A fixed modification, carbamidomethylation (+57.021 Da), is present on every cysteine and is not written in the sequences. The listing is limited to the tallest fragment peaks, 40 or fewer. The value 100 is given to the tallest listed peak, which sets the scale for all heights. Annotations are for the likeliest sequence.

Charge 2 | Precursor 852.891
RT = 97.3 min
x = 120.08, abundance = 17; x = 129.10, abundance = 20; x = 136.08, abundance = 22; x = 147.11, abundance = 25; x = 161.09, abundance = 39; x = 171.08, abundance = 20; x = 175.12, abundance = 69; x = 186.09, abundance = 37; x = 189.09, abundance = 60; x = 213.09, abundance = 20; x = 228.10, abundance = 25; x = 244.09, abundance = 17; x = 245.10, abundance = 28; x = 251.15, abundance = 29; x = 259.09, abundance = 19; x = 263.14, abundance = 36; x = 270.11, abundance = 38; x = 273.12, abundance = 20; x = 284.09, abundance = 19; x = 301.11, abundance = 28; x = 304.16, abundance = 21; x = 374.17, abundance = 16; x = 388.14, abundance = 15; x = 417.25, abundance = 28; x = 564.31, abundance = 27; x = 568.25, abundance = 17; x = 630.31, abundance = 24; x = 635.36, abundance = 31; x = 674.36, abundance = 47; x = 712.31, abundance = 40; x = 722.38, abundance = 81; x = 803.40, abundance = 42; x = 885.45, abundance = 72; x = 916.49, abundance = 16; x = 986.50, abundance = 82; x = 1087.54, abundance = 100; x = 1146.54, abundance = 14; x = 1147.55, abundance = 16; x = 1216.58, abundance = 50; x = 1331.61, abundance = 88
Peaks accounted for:
- y1 +R, 175.12
- y2 +E, 304.16
- y3 +L, 417.25
- y4 +F, 564.31
- y5 +A, 635.36
- y6 +S, 722.38
- y7 +Y, 885.45
- y8 +T, 986.50
- y9 +T, 1087.54
- y10 +E, 1216.58
- y11 +D, 1331.61
- b2 +TS, 189.09
- b4 +GQ, 374.17
- b2-H2O, 171.08
- b3-H2O, 228.10
- a2, 161.09
- internal-GQ, 186.09
- internal-QD, 244.09
- internal-SGQ, 273.12
- internal-GQD, 301.11
- internal-SGQD, 388.14
- imm F, 120.08
- imm Y, 136.08
Best match: TSGQDETTYSAFLER
How sure: 0.99
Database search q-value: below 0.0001
Protein: DeHydrogenases, Short chain (CELE_Y47G6A.22, Q8MXS8)
Protein positions: 192-206
Stretches of unproven order: T1-S2, G3-Q4

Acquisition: The study covers Caenorhabditis elegans and Homo sapiens. Proteolysis was carried out with trypsin. Note that the data were acquired on Q Exactive HF with HCD fragmentation.